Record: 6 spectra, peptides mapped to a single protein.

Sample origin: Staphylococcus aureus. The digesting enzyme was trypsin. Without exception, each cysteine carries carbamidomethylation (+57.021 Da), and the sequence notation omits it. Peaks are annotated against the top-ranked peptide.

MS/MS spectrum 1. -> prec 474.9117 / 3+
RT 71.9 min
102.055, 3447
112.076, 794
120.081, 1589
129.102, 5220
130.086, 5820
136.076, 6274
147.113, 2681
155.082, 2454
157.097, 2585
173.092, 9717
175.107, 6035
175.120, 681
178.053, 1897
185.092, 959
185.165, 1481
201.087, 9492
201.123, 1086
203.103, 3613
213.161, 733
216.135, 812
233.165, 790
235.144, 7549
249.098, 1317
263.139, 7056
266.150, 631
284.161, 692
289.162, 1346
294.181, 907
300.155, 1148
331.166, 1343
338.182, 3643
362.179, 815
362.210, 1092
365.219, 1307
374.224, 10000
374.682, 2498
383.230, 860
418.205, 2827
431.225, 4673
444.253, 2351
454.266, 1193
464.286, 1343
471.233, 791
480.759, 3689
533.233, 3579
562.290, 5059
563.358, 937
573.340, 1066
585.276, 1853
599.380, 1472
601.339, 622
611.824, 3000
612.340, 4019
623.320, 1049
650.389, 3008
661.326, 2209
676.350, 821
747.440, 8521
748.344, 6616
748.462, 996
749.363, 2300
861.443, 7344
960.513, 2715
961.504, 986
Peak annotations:
ion	m/z
a2	173.092
b2	201.087
int. VY-CO	235.144
y8	861.443
int. VY	263.139
imm. Y	136.076
b5	562.290
y8^2	431.225
y9^2	480.759
y5	533.233
imm. E	102.055
y11^2	611.824
y4	418.205
y9	960.513
y7^2	374.682
y6	661.326
int. VL-CO	185.165
y3	289.162
y6^2	331.166
b3	300.155
int. VYV	362.210
int. LS	201.123
y12^2	676.350
int. SK	216.135
int. VL	213.161
y1	175.120
Putative peptide: AEVYVLSKDEGGR
ID confidence: 0.99
Probably co-isolated: TTPSVVAFK/2 at m/z 475.27, with y1 147.113, b2 203.103, y2 294.181, y3 365.219, y4 464.286, y5 563.358, y6 650.389, y7 747.440

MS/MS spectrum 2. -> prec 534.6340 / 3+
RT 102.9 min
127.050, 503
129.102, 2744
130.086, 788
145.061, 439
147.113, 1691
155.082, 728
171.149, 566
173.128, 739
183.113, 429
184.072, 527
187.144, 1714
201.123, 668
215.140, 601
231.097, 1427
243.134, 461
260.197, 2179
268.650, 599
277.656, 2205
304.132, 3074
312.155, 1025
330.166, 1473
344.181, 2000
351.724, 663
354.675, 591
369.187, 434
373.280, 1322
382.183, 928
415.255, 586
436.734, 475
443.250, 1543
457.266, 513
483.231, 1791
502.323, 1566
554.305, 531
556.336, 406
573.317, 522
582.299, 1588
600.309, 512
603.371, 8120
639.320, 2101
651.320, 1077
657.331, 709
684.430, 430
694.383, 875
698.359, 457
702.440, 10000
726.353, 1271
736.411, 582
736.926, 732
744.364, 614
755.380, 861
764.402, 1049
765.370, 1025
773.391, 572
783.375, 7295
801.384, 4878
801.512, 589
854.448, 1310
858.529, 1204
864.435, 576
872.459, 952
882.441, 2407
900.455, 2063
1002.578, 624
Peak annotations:
ion	m/z
y6	702.440
y5	603.371
b9-H2O	783.375
b9	801.384
y1-H2O	129.102
b10-H2O	882.441
y2	260.197
b7-H2O	639.320
b10	900.455
int. TEI	344.181
b5-H2O	483.231
y3^2	187.144
y1	147.113
b6-H2O	582.299
y4	502.323
int. VTEI	443.250
int. VTE	330.166
int. TE	231.097
y3	373.280
b8-H2O	726.353
y8	858.529
int. VTE-H2O	312.155
a10	872.459
b4-H2O	382.183
y1-NH3	130.086
int. TV-CO	173.128
y15^2	736.926
b7	657.331
int. TV	201.123
y6^2	351.724
y10	1002.578
b8	744.364
int. EI-CO	215.140
y7	801.512
a9	773.391
int. TEII	457.266
b6	600.309
int. GS-H2O	127.050
int. EI	243.134
int. GS	145.061
y6-H2O	684.430
int. TV-H2O	183.113
Putative peptide: EGGRTVGSGVVTEIIK
ID confidence: 0.99

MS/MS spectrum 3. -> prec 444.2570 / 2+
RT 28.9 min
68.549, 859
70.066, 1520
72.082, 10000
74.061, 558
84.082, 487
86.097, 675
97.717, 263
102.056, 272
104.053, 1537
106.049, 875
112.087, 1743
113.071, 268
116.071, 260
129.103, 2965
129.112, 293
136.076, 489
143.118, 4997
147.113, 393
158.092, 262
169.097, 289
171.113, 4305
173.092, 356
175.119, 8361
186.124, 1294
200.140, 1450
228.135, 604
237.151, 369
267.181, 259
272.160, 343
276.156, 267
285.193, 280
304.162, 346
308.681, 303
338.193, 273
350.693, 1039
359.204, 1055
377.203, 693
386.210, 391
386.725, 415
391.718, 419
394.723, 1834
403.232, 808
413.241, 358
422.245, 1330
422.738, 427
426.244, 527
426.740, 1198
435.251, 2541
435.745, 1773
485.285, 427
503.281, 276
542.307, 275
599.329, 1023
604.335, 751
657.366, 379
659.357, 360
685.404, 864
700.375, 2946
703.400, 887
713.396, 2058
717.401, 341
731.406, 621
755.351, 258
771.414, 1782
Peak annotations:
ion	m/z
imm. V	72.082
y1	175.119
a2	143.118
b2	171.113
y6-NH3	700.375
p-H2O^2	435.251
b7	713.396
y7^2	394.723
y7-NH3	771.414
p-NH3^2	435.745
imm. R-NH3	112.087
y6^2	359.204
y6-NH3^2	350.693
y5-NH3	599.329
a7	685.404
y3	403.232
imm. T	74.061
b5	485.285
int. AT	173.092
y2	304.162
b3	272.160
y6	717.401
y5^2	308.681
imm. R	129.112
y4-NH3	542.307
imm. E	102.056
y1-NH3	158.092
Putative peptide: VATGRVER
ID confidence: 0.99

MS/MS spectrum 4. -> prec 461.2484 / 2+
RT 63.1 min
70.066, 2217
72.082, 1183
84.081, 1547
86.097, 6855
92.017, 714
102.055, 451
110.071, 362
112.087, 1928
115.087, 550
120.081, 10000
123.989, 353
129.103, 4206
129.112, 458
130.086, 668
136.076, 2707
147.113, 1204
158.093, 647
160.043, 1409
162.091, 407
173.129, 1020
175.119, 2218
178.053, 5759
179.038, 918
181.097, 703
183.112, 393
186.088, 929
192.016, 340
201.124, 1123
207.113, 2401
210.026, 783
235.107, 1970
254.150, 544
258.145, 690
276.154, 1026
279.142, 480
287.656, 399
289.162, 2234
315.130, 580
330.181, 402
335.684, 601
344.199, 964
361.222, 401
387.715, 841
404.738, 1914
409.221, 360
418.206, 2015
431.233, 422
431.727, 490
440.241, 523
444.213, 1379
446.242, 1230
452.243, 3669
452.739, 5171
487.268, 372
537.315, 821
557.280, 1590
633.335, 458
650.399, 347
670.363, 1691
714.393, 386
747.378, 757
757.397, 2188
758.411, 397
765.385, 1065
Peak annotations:
ion	m/z
imm. F	120.081
imm. L/I	86.097
p-NH3^2	452.739
p-H2O^2	452.243
a2	207.113
y3	289.162
y1	175.119
y7-NH3	757.397
y4	418.206
b2	235.107
imm. R-NH3	112.087
y6-NH3	670.363
y5-NH3	557.280
int. SI	201.124
int. SI-CO	173.129
y6^2	344.199
y7^2	387.715
b7	747.378
y1-NH3	158.093
y6-NH3^2	335.684
y5-NH3^2	279.142
imm. R	129.112
b5	633.335
imm. E	102.055
b3-H2O	330.181
y5^2	287.656
int. SI-H2O	183.112
b4-NH3	487.268
Putative peptide: FSIREGGR
ID confidence: 0.99

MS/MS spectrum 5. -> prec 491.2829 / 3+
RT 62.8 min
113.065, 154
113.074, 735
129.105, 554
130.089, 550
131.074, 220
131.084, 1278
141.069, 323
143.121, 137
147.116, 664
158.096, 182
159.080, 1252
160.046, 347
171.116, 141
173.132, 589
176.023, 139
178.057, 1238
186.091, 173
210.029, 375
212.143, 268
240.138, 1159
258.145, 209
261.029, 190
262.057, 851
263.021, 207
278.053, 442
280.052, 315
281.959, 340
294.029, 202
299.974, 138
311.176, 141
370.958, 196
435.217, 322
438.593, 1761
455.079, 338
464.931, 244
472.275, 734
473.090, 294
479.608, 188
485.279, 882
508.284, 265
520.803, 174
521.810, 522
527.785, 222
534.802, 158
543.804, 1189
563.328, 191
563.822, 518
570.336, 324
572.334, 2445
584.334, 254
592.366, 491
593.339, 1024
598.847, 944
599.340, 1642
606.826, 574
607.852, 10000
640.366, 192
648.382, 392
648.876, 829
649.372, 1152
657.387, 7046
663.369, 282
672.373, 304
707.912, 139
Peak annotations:
ion	m/z
y11^2	607.852
y12^2	657.387
y10^2	572.334
y12^3	438.593
y11-NH3^2	599.340
y12-NH3^2 iso1	649.372
y11-H2O^2	598.847
p-H2O^3	485.279
y12-NH3^2	648.876
y13^3	472.275
b12^2	606.826
y9^2	521.810
y10-NH3^2	563.822
y12-H2O^2	648.382
b13^2	663.369
b3	258.145
y10-H2O^2	563.328
b4-H2O	311.176
y13^2	707.912
Putative peptide: GTVATGRVERGQIK
ID confidence: 0.99

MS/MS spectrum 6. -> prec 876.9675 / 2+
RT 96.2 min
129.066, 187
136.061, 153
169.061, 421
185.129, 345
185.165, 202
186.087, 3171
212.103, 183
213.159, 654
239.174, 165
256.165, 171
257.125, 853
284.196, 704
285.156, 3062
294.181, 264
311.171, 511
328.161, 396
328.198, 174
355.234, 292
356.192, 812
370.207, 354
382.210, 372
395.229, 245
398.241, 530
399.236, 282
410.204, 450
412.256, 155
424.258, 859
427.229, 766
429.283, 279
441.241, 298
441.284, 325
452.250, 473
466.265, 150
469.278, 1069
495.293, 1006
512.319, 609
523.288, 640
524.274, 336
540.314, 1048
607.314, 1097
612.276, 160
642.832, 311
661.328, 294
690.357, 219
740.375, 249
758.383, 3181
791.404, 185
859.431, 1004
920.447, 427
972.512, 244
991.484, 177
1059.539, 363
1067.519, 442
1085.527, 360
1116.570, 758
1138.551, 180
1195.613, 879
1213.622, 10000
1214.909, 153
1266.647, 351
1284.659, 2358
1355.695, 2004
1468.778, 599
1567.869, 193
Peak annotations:
ion	m/z
y11	1213.622
y6	758.383
b2	186.087
b3	285.156
y12	1284.659
y13	1355.695
y11^2	607.314
b5	469.278
b6	540.314
y7	859.431
y11-H2O	1195.613
y10	1116.570
int. VLA	284.196
int. VL	213.159
b6-NH3	523.288
a6	512.319
y14	1468.778
b4	398.241
b5-NH3	452.250
b2-NH3	169.061
y9	1059.539
y12-H2O	1266.647
int. LA	185.129
y4	524.274
a5	441.284
y12^2	642.832
y5	661.328
int. VLAA	355.234
y2	294.181
y6-H2O	740.375
y8	972.512
int. VL-CO	185.165
int. LAA	256.165
int. PHTEF	612.276
int. QVLA	412.256
Putative peptide: GQVLAAPGSITPHTEFK
ID confidence: 0.98

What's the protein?
Elongation factor Tu (tuf, P64028).

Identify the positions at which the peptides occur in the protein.
GTVATGRVERGQIK (225-238), VATGRVER (227-234), GQVLAAPGSITPHTEFK (290-306), AEVYVLSKDEGGR (307-319), FSIREGGR (375-382), EGGRTVGSGVVTEIIK (379-394).

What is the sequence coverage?
They cover 64 of 394 residues (16%).